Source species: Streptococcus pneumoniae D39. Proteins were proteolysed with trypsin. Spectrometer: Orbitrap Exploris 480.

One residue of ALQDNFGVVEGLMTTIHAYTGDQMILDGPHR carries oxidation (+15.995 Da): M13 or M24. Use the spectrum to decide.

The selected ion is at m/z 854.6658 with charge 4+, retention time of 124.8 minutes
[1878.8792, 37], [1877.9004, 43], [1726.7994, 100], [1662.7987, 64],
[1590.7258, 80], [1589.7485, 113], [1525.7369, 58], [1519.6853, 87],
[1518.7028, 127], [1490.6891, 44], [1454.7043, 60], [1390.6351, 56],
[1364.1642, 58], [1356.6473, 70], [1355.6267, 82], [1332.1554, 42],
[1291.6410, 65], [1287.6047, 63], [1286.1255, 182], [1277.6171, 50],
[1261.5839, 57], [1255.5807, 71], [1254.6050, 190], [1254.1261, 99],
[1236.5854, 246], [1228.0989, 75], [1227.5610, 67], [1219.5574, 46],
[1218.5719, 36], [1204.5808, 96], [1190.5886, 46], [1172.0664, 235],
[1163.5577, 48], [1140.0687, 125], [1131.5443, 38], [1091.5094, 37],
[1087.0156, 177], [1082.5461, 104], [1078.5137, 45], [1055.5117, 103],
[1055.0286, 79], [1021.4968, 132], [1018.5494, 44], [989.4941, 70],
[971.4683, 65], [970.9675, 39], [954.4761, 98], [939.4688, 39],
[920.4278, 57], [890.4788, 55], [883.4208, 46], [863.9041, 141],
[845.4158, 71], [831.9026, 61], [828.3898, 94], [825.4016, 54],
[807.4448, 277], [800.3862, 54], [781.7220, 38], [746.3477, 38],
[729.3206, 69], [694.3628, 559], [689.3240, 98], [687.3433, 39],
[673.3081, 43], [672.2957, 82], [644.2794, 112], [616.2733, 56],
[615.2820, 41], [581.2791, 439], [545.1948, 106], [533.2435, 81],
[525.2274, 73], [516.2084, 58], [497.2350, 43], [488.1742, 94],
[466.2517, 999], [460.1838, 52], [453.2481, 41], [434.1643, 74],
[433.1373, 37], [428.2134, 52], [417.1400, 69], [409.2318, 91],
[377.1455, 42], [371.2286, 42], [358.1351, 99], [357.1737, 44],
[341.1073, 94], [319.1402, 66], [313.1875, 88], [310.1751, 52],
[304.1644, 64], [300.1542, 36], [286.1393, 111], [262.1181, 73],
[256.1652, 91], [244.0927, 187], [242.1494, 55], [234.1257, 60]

The site is M24: ALQDNFGVVEGLMTTIHAYTGDQM(ox)ILDGPHR. Ion(s) y15++ at 863.9041, y18++ at 1021.4968 and y11 at 1254.6050: match for M24, no match for M13.

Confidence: confident, 99%
Peak annotations:
ion	m/z
int(NF-CO)	234.1257
int(LQ)	242.1494
int(QD)	244.0927
int(GVV)	256.1652
int(NF)	262.1181
int(VEG)	286.1393
int(EGL)	300.1542
int(FGV)	304.1644
b3	313.1875
int(NFG)	319.1402
int(QDN)	358.1351
int(DNF)	377.1455
y3	409.2318
b4	428.2134
int(DNFG)	434.1643
int(TTIH)	453.2481
y4	466.2517
b5-NH3	525.2274
y5	581.2791
b6-NH3	672.2957
b6	689.3240
y6	694.3628
b7-NH3	729.3206
b7	746.3477
y21+++	781.7220
y7	807.4448
b8-NH3	828.3898
y15-CH4SO++	831.9026
b8	845.4158
y15++	863.9041
y8	954.4761
y17++	970.9675
y17++ isotope	971.4683
y18-CH4SO++	989.4941
y9-CH4SO	1018.5494
y18++	1021.4968
b10-H2O	1055.5117
y19-NH3++	1078.5137
y9	1082.5461
y19++	1087.0156
y21-CH4SO++	1140.0687
y21-NH3++	1163.5577
y21++	1172.0664
y11-CH4SO	1190.5886
y22-CH4SO++	1204.5808
y22++	1236.5854
y23-CH4SO++	1254.1261
y11	1254.6050
y23-NH3++	1277.6171
y23++	1286.1255
y12-CH4SO	1291.6410
y12	1355.6267
b13-H2O	1356.6473
y25++	1364.1642
y13-CH4SO	1454.7043
y13	1518.7028
y14-CH4SO	1525.7369
y14	1589.7485
y15-CH4SO	1662.7987
y15	1726.7994